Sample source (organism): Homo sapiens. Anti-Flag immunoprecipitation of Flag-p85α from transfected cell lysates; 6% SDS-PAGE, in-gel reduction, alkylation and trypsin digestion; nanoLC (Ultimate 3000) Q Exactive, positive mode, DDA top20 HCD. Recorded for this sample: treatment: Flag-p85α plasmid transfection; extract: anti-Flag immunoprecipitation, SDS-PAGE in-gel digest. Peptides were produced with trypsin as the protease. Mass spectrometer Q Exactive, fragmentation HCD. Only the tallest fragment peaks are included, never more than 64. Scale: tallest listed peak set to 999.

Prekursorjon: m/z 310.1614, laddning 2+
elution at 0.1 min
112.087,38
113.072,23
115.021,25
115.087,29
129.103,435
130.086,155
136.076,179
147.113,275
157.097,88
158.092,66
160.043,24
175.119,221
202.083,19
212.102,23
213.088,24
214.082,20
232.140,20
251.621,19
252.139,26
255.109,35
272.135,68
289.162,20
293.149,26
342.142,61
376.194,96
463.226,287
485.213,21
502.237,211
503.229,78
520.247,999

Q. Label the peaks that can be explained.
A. 175.119 [y1+], 232.140 [y2+], 376.194 [y4+], 463.226 [y5+], 520.247 [y6+], 157.097 [b2+], 158.092 [y1-NH3+], 502.237 [y6-H2O+], 251.621 [y6-H2O++], 129.103 [a2+], 202.083 [internal GSG], 112.087 [R-NH3 immonium]

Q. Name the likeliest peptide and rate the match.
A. VGSGSGR - high, 98%

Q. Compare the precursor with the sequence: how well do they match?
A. The deviation from the calculated m/z of 310.1615 is -0.5 ppm.